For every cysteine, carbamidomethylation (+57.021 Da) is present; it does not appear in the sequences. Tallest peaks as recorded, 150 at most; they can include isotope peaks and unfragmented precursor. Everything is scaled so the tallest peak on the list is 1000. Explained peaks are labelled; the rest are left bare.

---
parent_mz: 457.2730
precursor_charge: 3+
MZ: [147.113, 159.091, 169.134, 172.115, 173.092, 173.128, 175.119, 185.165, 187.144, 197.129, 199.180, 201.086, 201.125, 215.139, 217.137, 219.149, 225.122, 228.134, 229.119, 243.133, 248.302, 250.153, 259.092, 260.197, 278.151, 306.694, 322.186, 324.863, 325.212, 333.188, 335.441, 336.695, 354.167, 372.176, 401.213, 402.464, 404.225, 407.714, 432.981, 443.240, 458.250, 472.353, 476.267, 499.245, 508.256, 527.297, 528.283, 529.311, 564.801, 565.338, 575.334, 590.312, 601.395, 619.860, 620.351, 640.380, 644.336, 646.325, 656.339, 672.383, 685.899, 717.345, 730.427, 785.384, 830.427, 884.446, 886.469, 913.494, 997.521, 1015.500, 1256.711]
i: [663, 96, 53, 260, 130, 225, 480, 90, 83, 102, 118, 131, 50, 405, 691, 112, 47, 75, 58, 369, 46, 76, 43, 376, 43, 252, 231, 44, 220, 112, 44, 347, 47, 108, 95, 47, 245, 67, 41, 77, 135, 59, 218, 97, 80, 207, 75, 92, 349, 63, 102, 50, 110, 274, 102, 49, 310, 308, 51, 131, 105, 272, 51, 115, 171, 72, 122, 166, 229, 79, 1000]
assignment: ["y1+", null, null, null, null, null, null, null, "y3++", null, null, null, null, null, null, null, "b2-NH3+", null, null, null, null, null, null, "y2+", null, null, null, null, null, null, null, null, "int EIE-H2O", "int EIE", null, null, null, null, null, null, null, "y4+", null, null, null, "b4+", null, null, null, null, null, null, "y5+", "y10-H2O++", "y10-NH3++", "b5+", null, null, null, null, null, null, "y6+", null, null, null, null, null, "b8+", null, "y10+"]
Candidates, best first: {"IQREIEEVIIK": "99%"}
Modifications: none
Elemental formula: C61H108N16O19
Calculated mass: 1368.7977 Da
Precursor mass error: -0.4 ppm
Bond coverage: 8 of 10
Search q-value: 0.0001
Source protein: Tubulin polyglutamylase ttll-4 (ttll-4, Q09647)
Location: 382-392
Measured neutral mass: 1368.797 Da
Order not shown by the fragments: Q2-E4

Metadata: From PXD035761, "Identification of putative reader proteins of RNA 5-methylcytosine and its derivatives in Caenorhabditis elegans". Source organism: Caenorhabditis elegans. Conditions of this sample: material: whole worm lysate, RNA bait pulldown; time: gravid adult; medium: NGM plates with E. coli HB101. Enzyme: trypsin. Source instrument: Q Exactive. The peak lists were processed by MaxQuant, which moves fragments of known charge to their 1+ m/z.